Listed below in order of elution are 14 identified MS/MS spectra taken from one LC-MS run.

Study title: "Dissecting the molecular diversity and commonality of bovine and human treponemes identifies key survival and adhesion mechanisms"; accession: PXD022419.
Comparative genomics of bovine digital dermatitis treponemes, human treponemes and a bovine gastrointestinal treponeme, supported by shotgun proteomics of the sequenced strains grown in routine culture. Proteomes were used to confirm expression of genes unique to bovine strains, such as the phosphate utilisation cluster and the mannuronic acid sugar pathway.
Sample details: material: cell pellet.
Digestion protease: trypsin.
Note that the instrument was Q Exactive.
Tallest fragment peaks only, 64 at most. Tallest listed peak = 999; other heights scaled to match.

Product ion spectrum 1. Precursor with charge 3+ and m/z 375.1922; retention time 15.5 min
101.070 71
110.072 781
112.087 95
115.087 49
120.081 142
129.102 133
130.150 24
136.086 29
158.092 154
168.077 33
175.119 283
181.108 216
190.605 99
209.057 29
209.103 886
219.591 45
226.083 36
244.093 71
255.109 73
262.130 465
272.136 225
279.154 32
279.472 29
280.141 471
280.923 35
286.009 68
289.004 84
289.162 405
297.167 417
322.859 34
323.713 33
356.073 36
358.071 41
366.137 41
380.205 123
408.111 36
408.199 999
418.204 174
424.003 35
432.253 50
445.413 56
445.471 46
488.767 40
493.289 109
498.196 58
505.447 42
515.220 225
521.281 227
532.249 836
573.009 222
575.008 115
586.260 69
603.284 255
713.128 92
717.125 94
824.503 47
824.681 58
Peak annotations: 175.119 (y1), 289.162 (y2), 418.204 (y3), 532.249 (y4), 603.284 (y5), 209.103 (b2), 280.141 (b3), 408.199 (b4), 521.281 (b5), 158.092 (y1-NH3), 272.136 (y2-NH3), 515.220 (y4-NH3), 586.260 (y5-NH3), 262.130 (b3-H2O), 181.108 (a2), 380.205 (a4), 493.289 (a5), 226.083 (int. NE-H2O), 244.093 (int. NE), 101.070 (Q immonium), 110.072 (H immonium), 112.087 (R-NH3 immonium)
Likeliest peptide: HAAQLANENR (prob. 99%)
PTMs: none | Bonds covered: 8 of 9 | Order not shown by the fragments: H1-A2

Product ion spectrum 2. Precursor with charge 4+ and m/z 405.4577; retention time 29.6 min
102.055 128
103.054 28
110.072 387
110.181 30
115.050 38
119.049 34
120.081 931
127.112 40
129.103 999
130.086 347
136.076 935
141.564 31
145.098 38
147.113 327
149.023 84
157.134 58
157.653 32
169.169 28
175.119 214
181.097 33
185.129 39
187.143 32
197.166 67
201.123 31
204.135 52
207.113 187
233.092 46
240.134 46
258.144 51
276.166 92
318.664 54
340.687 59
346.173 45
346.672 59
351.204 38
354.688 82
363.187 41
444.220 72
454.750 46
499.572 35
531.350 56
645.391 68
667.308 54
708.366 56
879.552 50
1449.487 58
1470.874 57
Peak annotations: 147.113 (y1), 363.187 (y3), 708.366 (b6), 354.688 (b6++), 454.750 (b8++), 129.103 (y1-H2O), 130.086 (y1-NH3), 258.144 (y2-H2O), 346.173 (b6-NH3++), 102.055 (E immonium), 110.072 (H immonium), 120.081 (F immonium)
Likeliest peptide: KIAEEHLSFSNSEK (prob. 90%)
PTMs: none | Bonds covered: 4 of 13 | Order not shown by the fragments: K1-H6, L7-S8, F9-N11, S12-E13

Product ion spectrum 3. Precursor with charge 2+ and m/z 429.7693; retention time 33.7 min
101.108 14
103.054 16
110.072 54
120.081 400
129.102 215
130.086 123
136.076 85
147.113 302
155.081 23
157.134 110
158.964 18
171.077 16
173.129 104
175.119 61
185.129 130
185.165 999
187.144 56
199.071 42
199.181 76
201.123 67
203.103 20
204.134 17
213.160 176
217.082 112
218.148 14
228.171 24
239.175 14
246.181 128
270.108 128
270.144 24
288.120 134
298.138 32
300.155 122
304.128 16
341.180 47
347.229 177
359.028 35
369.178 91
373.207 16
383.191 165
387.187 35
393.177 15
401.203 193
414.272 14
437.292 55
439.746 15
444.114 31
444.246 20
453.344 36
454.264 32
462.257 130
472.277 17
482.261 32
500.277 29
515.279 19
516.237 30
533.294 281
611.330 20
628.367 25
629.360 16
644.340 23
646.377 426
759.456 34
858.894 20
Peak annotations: 147.113 (y1), 246.181 (y2), 347.229 (y3), 462.257 (y4), 533.294 (y5), 646.377 (y6), 759.456 (y7), 213.160 (b2), 129.102 (y1-H2O), 130.086 (y1-NH3), 228.171 (y2-H2O), 444.246 (y4-H2O), 515.279 (y5-H2O), 628.367 (y6-H2O), 185.165 (a2), 157.134 (int. IA-CO), 173.129 (int. TV-CO), 185.129 (int. IA), 199.071 (int. DT-H2O), 201.123 (int. TV), 217.082 (int. DT), 270.108 (int. ADT-H2O), 288.120 (int. ADT), 300.155 (int. IAD), 387.187 (int. ADTV), 401.203 (int. IADT), 101.108 (K immonium)
Likeliest peptide: VIIADTVK (prob. 99%)
PTMs: none | Bonds covered: 7 of 7 | Order not shown by the fragments: none

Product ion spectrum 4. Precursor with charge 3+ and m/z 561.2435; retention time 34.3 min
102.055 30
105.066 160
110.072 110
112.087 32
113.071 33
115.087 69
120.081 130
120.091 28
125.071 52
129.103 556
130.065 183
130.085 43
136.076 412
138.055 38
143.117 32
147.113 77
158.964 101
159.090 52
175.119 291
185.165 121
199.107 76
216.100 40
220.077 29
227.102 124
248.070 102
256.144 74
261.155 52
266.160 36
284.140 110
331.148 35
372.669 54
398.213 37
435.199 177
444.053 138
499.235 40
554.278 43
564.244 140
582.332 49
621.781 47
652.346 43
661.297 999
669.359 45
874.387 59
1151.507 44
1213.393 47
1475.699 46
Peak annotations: 175.119 (y1), 435.199 (y3), 564.244 (y4), 661.297 (y5), 331.148 (y5++), 248.070 (b2), 874.387 (b8), 220.077 (a2), 216.100 (int. SGA), 102.055 (E immonium), 112.087 (R-NH3 immonium), 159.090 (W immonium)
Likeliest peptide: SC[Carbamidomethyl]KPWSGAM[Oxidation]PEMER (prob. 90%)
PTMs: carbamidomethylation on C2 and oxidation on M9 | Bonds covered: 6 of 13 | Order not shown by the fragments: S1-C2, K3-A8, M12-E13

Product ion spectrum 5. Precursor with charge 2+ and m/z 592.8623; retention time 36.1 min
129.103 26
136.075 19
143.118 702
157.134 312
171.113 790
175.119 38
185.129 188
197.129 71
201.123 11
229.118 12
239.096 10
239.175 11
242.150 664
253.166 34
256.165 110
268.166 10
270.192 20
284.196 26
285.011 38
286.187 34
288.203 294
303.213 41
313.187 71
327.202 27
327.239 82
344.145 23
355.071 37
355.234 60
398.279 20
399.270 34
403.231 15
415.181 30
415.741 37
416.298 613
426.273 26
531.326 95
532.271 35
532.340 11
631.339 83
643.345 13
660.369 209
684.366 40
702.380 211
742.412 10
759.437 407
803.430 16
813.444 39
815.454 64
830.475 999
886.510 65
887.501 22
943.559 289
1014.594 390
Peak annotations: 175.119 (y1), 403.231 (y3), 531.326 (y4), 171.113 (b2), 242.150 (b3), 355.234 (b4), 143.118 (a2), 327.239 (a4), 157.134 (int. AI-CO), 185.129 (int. AI), 201.123 (int. EV-CO), 229.118 (int. EV), 256.165 (int. AAI)
Likeliest peptide: VAAIIWKEVR (prob. 99%)
PTMs: none | Bonds covered: 6 of 9 | Order not shown by the fragments: V1-A2, I5-W6, E8-V9
Likely co-fragmented peptide: AVAIAVEDIRK (2+, m/z 592.85): 303.213 (y2), 416.298 (y3), 426.273 (b5), 660.369 (y5), 759.437 (y6), 830.475 (y7), 943.559 (y8), 1014.594 (y9)

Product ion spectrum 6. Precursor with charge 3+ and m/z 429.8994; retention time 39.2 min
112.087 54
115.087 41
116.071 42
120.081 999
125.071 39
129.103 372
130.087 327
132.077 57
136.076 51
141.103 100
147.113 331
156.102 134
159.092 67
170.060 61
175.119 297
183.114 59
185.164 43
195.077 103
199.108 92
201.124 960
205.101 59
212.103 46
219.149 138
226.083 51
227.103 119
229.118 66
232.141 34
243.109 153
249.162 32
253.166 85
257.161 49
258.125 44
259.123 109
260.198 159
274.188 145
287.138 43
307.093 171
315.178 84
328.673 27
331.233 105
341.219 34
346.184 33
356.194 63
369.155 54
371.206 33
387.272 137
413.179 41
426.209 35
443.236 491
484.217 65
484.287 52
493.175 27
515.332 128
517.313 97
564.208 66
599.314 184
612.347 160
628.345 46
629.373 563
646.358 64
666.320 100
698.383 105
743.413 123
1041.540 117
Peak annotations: 175.119 (y1), 232.141 (y2), 346.184 (y3), 443.236 (y4), 1041.540 (y9), 426.209 (y4-NH3), 219.149 (a2), 371.206 (int. RVD), 484.287 (int. IRVD), 112.087 (R-NH3 immonium), 120.081 (F immonium)
Likeliest peptide: FVIRVDDPNGR (prob. 99%)
PTMs: none | Bonds covered: 5 of 10 | Order not shown by the fragments: F1-V2, I3-D7
Likely co-fragmented peptide: NPEWALK (2+, m/z 429.23): 147.113 (y1), 212.103 (b2), 260.198 (y2), 331.233 (y3), 517.313 (y4), 646.358 (y5), 743.413 (y6)

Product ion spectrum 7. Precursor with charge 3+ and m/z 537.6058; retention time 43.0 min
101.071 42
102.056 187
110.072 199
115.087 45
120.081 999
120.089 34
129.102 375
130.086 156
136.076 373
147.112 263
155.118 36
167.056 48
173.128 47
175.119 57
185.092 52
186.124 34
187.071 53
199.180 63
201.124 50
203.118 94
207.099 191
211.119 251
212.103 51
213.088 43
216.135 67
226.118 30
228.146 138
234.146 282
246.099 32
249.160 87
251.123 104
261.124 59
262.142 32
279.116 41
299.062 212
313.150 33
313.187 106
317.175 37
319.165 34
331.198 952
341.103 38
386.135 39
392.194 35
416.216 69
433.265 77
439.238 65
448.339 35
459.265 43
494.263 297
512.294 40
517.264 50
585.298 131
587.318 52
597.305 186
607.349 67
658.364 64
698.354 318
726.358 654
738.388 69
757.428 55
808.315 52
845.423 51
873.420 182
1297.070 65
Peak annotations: 147.112 (y1), 234.146 (y2), 331.198 (y3), 494.263 (y4), 607.349 (y5), 738.388 (y6), 228.146 (b2), 439.238 (b4), 597.305 (b6), 726.358 (b7), 873.420 (b8), 129.102 (y1-H2O), 130.086 (y1-NH3), 216.135 (y2-H2O), 313.187 (y3-H2O), 211.119 (b2-NH3), 845.423 (a8), 185.092 (int. PS), 187.071 (int. GE), 212.103 (int. PN), 251.123 (int. FM-CO), 261.124 (int. YP), 279.116 (int. FM), 313.150 (int. PNT), 102.056 (E immonium), 120.081 (F immonium), 136.076 (Y immonium)
Likeliest peptide: ARPNTGEFMIYPSK (prob. 99%)
PTMs: none | Bonds covered: 10 of 13 | Order not shown by the fragments: A1-R2, P3-N4, T5-G6

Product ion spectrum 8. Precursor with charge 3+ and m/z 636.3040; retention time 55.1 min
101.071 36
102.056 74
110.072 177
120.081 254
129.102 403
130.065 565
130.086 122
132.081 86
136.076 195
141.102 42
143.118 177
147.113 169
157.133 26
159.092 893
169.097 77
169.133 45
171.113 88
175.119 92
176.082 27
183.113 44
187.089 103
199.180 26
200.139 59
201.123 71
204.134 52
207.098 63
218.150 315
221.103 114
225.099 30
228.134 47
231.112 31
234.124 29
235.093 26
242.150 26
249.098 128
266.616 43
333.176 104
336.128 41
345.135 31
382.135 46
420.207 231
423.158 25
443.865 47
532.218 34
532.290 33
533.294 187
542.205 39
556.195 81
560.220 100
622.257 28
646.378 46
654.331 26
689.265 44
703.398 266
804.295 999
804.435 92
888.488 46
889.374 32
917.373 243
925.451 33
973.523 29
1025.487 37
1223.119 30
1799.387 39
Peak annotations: 147.113 (y1), 218.150 (y2), 333.176 (y3), 420.207 (y4), 533.294 (y5), 646.378 (y6), 703.398 (y7), 804.435 (y8), 249.098 (b2), 336.128 (b3), 423.158 (b4), 560.220 (b5), 689.265 (b6), 345.135 (b6++), 804.295 (b7), 917.373 (b8), 129.102 (y1-H2O), 130.086 (y1-NH3), 200.139 (y2-H2O), 201.123 (y2-NH3), 542.205 (b5-H2O), 622.257 (b11-H2O++), 221.103 (a2), 889.374 (a8), 143.118 (int. GI-CO), 171.113 (int. GI), 225.099 (int. HS), 382.135 (int. HED), 101.071 (Q immonium), 102.056 (E immonium), 110.072 (H immonium), 159.092 (W immonium)
Likeliest peptide: [Gln->pyro-Glu]-QHSSHEDLWTGIISDAK (prob. 99%)
PTMs: cyclisation to pyroglutamate on the N-terminus | Bonds covered: 15 of 16 | Order not shown by the fragments: Q1-H2

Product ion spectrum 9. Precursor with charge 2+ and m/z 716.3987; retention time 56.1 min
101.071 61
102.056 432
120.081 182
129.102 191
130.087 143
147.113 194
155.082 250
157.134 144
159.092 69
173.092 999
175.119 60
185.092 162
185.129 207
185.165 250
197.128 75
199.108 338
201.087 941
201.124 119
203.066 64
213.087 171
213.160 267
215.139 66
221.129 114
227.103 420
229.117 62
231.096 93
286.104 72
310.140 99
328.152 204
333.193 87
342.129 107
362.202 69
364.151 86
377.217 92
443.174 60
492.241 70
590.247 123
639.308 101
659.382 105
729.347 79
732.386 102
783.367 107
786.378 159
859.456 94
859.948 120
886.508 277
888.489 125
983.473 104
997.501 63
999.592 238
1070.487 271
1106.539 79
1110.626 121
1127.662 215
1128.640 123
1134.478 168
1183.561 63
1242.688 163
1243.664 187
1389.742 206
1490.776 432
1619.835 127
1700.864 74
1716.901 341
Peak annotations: 147.113 (y1), 362.202 (y3), 732.386 (y7), 888.489 (y9), 1106.539 (y11), 213.160 (b2), 129.102 (y1-H2O), 130.087 (y1-NH3), 185.165 (a2), 102.056 (E immonium)
Likeliest peptide: IVLSMGVGEALTNK (prob. 90%)
PTMs: none | Bonds covered: 6 of 13 | Order not shown by the fragments: I1-V2, S4-M5, G6-V7, G8-L11, T12-N13
Likely co-fragmented peptide: AEIDPETFDQLNIRENIK (3+, m/z 715.70): 201.087 (b2), 659.382 (y5), 886.508 (y7), 999.592 (y8), 1389.742 (y11), 1619.835 (y13), 1716.901 (y14)

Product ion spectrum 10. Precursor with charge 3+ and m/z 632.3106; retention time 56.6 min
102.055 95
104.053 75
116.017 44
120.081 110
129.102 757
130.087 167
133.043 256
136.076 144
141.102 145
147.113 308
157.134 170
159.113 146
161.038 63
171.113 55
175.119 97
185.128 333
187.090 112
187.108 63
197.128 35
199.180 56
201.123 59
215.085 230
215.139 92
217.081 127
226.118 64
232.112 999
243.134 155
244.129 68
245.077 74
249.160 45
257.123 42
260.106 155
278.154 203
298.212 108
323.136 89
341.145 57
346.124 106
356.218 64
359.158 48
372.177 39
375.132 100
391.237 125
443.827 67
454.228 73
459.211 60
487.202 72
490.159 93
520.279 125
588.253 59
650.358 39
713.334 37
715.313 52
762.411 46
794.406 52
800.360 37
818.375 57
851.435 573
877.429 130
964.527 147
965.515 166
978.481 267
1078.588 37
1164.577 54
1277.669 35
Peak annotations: 147.113 (y1), 278.154 (y2), 391.237 (y3), 520.279 (y4), 762.411 (y6), 877.429 (y7), 978.481 (y8), 1164.577 (y10), 1277.669 (y11), 260.106 (b2), 375.132 (b3), 490.159 (b4), 818.375 (b7), 129.102 (y1-H2O), 130.087 (y1-NH3), 713.334 (b6-H2O), 800.360 (b7-H2O), 133.043 (a1), 232.112 (a2), 346.124 (int. TDE), 356.218 (int. LEL), 359.158 (int. DDK), 372.177 (int. ELE), 459.211 (int. TDEL), 487.202 (int. DELE), 102.055 (E immonium), 104.053 (M immonium)
Likeliest peptide: C[Carbamidomethyl]VDDKISVTDELELMK (prob. 99%)
PTMs: carbamidomethylation on C1 | Bonds covered: 13 of 15 | Order not shown by the fragments: C1-V2, E11-L12
Likely co-fragmented peptide: IAIIGGSGFIGTR (2+, m/z 631.37): 175.119 (y1), 185.128 (b2), 298.212 (b3), 650.358 (y6), 851.435 (y9), 964.527 (y10)

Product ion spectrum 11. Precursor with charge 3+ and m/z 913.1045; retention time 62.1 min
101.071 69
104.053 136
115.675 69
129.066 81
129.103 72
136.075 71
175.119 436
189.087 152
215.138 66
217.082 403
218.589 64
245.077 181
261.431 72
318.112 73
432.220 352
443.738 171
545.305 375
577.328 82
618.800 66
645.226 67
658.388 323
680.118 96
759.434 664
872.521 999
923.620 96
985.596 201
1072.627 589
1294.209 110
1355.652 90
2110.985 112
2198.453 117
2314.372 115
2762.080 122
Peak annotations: 175.119 (y1), 432.220 (y3), 545.305 (y4), 658.388 (y5), 759.434 (y6), 872.521 (y7), 985.596 (y8), 1072.627 (y9), 217.082 (b2), 189.087 (a2), 215.138 (int. LT), 245.077 (int. DE), 318.112 (int. AMD), 101.071 (Q immonium), 104.053 (M immonium)
Likeliest peptide: SESNSNKQESAMDEQSILTLIQER (prob. 90%)
PTMs: none | Bonds covered: 9 of 23 | Order not shown by the fragments: S1-E2, S3-Q15, Q22-E23

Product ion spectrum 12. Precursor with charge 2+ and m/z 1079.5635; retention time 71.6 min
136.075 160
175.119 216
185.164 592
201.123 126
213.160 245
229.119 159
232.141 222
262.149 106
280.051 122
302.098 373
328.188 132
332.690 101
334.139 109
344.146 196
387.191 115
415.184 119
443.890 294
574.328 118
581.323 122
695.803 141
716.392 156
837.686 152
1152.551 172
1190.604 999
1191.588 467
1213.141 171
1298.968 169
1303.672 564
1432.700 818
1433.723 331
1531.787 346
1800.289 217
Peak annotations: 175.119 (y1), 232.141 (y2), 716.392 (y7), 1190.604 (y11), 1303.672 (y12), 1432.700 (y13), 1531.787 (y14), 213.160 (b2), 185.164 (a2), 201.123 (int. IS), 229.119 (int. DL), 302.098 (int. ADD), 328.188 (int. DLV), 344.146 (int. DDL), 415.184 (int. ADDL)
Likeliest peptide: LVADDLVEISC[Carbamidomethyl]LNGNSLIGR (prob. 90%)
PTMs: carbamidomethylation on C11 | Bonds covered: 8 of 19 | Order not shown by the fragments: L1-V2, A3-L6, S10-N13, G14-I18

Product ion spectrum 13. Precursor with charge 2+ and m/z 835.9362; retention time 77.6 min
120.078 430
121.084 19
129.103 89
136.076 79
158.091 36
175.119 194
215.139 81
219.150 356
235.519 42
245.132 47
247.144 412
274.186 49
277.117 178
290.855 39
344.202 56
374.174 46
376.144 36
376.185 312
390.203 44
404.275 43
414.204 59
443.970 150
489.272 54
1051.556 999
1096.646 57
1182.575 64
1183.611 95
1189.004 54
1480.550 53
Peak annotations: 175.119 (y1), 1051.556 (y9), 247.144 (b2), 376.185 (b3), 489.272 (b4), 158.091 (y1-NH3), 219.150 (a2), 245.132 (int. LM), 277.117 (int. FE), 374.174 (int. ELM), 390.203 (int. FEL), 120.078 (F immonium), 136.076 (Y immonium)
Likeliest peptide: VFELMPYGEGFLLR (prob. 90%)
PTMs: none | Bonds covered: 5 of 13 | Order not shown by the fragments: V1-F2, P6-L13

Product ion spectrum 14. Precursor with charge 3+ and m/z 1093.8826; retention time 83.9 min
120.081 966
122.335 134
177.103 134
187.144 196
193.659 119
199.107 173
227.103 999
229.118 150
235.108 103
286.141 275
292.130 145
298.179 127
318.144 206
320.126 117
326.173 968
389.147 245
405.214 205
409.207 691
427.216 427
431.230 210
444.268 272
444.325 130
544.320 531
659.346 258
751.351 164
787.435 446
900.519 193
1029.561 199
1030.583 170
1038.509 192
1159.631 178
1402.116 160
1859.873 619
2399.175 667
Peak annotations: 431.230 (y3), 544.320 (y4), 659.346 (y5), 787.435 (y6), 900.519 (y7), 1029.561 (y8), 1859.873 (y15), 2399.175 (y20), 229.118 (b2), 286.141 (b3), 199.107 (int. PE-CO), 227.103 (int. PE), 235.108 (int. FS), 427.216 (int. PEVT), 120.081 (F immonium)
Likeliest peptide: IDGFSFTIPEVTISEEDIQEELKDIQQR (prob. 90%)
PTMs: none | Bonds covered: 10 of 27 | Order not shown by the fragments: I1-D2, F4-I8, P9-I13, S14-E20, Q26-R28